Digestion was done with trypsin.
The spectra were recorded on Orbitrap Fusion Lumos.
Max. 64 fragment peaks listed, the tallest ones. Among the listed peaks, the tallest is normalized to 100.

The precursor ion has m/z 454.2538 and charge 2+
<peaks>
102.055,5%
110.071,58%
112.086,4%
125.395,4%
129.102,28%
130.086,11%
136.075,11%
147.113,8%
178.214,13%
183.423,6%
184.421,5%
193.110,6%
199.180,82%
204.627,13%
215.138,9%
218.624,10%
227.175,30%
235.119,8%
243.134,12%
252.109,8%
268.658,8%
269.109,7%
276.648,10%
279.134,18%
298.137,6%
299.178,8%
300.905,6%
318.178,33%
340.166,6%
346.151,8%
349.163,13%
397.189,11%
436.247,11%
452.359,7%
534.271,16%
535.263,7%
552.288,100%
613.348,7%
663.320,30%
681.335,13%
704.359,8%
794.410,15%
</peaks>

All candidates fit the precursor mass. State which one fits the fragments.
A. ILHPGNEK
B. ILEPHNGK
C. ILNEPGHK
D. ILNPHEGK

ILEPHNGK, option B. For the b and y ions, the match counts are 4 for A, 7 for B, 4 for C and 5 for D.

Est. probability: 99%
Marked peaks: 147.113 = y1, 318.178 = y3, 552.288 = y5, 276.648 = y5^2, 681.335 = y6, 794.410 = y7, 227.175 = b2, 129.102 = y1-H2O, 130.086 = y1-NH3, 535.263 = y5-NH3, 663.320 = y6-H2O, 199.180 = a2, 215.138 = int. LE-CO, 235.119 = int. PH, 243.134 = int. LE, 252.109 = int. HN, 349.163 = int. PHN, 102.055 = imm E, 110.071 = imm H